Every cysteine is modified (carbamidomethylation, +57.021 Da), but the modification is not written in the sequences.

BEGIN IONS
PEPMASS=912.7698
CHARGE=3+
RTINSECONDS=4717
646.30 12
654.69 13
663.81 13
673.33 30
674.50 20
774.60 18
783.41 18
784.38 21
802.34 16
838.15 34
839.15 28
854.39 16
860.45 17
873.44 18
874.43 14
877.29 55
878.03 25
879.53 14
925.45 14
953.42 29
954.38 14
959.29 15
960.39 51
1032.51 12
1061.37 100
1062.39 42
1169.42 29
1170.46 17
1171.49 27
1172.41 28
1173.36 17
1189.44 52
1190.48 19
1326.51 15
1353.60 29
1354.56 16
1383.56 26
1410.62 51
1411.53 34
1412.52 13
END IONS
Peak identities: 673.33 is y6 | 802.34 is y7 | 873.44 is y8 | 960.39 is y9 | 1061.37 is y10 | 1189.44 is y11 | 1326.51 is y12 | 663.81 is y12^2 | 1383.56 is y13 | 783.41 is b6 | 854.39 is b7 | 953.42 is b8 | 1353.60 is b12 | 1410.62 is b13 | 774.60 is b14^2 | 838.15 is b15^2 | 1032.51 is b19^2 | 1172.41 is y11-17 | 925.45 is a8 | 784.38 is y15^2 or y7-18 | 1169.42 is b10 or b21^2 | 1171.49 is y22^2 or y11-18 | 954.38 is b8+i | 1062.39 is y10+i | 1173.36 is y11-17+i | 1190.48 is y11+i | 1354.56 is b12+i | 1411.53 is b13+i
Sequences that fit:
* NNR[Label:13C(6)15N(4)]QPYAVSELAGHQTSAESWGTGR[Label:13C(6)15N(4)]	99%
Molecular formula: C102[13C]12H174N30[15N]8O40
Calculated mass: 2735.2915 Da
Matched intensity: 76%
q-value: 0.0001
Precursor neutral mass: 2735.288 Da

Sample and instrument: Biological source: Homo sapiens. Sample conditions: strain: RPE-1; material: cell lysate; extract: GFP nanotrap immunoprecipitation; silac channels: GFP (light), GFP-SNX3 (medium), GFP-SNX12 (heavy). The digestion used trypsin. The fragmentation method was CID, and the measurements were made on LTQ Orbitrap Velos. Fragment m/z values are accurate only to about 0.5.